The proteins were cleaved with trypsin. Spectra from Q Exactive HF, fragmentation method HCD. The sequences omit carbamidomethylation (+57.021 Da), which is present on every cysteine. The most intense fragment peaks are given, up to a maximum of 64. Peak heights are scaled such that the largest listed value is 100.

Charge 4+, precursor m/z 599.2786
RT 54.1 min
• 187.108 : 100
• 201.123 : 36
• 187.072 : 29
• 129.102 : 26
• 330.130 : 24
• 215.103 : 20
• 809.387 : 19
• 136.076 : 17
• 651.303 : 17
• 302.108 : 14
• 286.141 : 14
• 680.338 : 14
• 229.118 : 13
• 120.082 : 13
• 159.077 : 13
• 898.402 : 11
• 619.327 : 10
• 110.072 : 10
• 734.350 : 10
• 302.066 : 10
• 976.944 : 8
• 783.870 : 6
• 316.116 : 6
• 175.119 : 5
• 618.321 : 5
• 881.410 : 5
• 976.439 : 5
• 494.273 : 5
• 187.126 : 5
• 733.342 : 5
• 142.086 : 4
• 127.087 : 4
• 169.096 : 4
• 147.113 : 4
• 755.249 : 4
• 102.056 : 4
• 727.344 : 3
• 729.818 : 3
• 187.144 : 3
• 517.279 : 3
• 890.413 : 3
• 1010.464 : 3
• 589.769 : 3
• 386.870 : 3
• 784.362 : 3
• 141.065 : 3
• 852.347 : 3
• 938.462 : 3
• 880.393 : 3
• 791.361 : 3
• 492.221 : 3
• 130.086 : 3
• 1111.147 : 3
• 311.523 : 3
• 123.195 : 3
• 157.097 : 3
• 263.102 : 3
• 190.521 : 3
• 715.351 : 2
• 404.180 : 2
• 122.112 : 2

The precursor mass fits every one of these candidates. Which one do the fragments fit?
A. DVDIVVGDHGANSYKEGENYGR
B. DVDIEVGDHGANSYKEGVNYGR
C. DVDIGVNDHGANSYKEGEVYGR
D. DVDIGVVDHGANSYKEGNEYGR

C; DVDIGVNDHGANSYKEGEVYGR. How many b and y ions does each candidate match? 7 for A, 6 for B, 12 for C and 8 for D.

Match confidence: 99%
Annotated peaks: 187.108 [a2+], 201.123 [DI-CO internal], 187.072 [EG internal], 129.102 [GV-CO internal], 330.130 [b3+], 215.103 [b2+], 809.387 [y7+], 136.076 [immonium Y], 651.303 [y11++], 286.141 [DIG internal], 680.338 [y6+], 229.118 [DI internal], 159.077 [EG-CO internal], 898.402 [y16++], 110.072 [immonium H], 976.944 [y18++ M+1], 783.870 [y14++], 316.116 [EGE internal], 175.119 [y1+], 976.439 [y18++], 494.273 [y4+], 102.056 [immonium E], 727.344 [y20+++], 784.362 [b15-H2O++], 791.361 [y7-H2O+], 157.097 [GV internal], 715.351 [y13++]